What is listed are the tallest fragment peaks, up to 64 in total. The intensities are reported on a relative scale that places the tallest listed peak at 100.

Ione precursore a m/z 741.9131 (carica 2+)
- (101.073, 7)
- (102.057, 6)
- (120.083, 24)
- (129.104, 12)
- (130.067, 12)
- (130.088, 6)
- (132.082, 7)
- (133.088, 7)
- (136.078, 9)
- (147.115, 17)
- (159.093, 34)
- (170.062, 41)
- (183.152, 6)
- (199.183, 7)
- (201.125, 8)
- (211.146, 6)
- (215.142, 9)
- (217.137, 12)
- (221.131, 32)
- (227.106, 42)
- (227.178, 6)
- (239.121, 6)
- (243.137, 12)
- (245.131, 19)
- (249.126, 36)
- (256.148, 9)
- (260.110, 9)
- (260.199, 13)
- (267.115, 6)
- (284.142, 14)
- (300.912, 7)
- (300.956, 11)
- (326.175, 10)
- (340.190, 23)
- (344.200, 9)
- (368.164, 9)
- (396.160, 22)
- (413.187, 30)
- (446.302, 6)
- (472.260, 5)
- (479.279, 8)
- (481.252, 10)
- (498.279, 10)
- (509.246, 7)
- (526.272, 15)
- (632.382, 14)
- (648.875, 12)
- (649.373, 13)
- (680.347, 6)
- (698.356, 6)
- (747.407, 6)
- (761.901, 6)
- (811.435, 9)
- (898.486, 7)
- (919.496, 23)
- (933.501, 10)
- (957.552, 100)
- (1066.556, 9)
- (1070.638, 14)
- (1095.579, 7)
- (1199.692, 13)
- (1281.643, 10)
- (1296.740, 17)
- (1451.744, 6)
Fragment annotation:
ion	m/z
y_8	957.55
W immonium	159.09
b_3	413.19
PEI internal	340.19
y_1	147.12
y_11	1296.74
b_4	526.27
b_2	284.14
y_5	632.38
y_9	1070.64
y_2	260.20
y_10	1199.69
y_11^2+ iso1	649.37
y_1-18	129.10
y_11^2+	648.88
a_4	498.28
PLD internal	326.18
a_2	256.15
y_8^2+	479.28
y_4	446.30
E immonium	102.06
y_6	747.41
y_1-17	130.09
PLDWSV internal	698.36
Peptide call: WPEIPLDWSVLK
Confidence: 99%
Mass error: +13.3 ppm
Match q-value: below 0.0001
Species: Leuconostoc gelidum
Precursor neutral mass: 1481.812 Da
Residues the ladder does not order: P5-L6, S9-V10

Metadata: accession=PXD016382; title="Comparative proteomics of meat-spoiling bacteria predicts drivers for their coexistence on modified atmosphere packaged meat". The sample: material: bacterial cells; medium: meat simulation medium; time: exponential growth phase. Digestion of the proteins employed trypsin. Mass spectrometer: Q Exactive HF-X. Fragmentation method: HCD.